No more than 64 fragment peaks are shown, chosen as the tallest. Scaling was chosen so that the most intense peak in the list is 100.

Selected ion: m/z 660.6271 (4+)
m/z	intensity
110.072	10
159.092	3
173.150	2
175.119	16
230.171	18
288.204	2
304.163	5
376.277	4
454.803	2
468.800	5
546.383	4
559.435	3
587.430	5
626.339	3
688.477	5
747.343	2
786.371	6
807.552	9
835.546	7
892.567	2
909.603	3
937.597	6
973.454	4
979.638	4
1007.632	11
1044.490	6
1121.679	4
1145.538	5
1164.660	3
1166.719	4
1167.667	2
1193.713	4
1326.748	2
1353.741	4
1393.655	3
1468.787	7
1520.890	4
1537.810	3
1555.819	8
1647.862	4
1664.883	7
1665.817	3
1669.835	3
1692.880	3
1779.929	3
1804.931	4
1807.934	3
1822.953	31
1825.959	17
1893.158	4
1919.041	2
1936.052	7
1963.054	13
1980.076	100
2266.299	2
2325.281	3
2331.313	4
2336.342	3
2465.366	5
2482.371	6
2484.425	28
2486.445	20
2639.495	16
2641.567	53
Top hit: (+229.16)-VLEQHK(+229.16)LNK(+229.16)DQWEER
Match confidence: 60%
Other possibilities: n/a
Observed mass: 2638.479 Da
Peak assignments:
- 110.072: H immonium
- 159.092: W immonium
- 175.119: y1
- 230.171: whole tag
- 304.163: y2
- 747.343: y5
- 1893.158: b10
- 2336.342: b13
- 2465.366: b14
- 2639.495: p

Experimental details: The material is from Homo sapiens. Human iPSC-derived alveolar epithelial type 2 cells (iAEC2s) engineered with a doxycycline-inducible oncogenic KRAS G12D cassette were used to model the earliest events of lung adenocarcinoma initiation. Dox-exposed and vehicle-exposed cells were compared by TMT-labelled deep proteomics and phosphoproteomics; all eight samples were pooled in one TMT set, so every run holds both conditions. Sample details: strain: iPSC line with NKX2-1 GFP and SFTPC tdTomato reporters; material: iPSC-derived alveolar epithelial type 2 cells; genotype: doxycycline-inducible KRAS G12D in AAVS1; extract: whole proteome; tmt mix: doxycycline vs vehicle. Enzyme: trypsin. The instrument used was Q Exactive HF-X. Charge deconvolution was applied to those fragments whose charge was readable.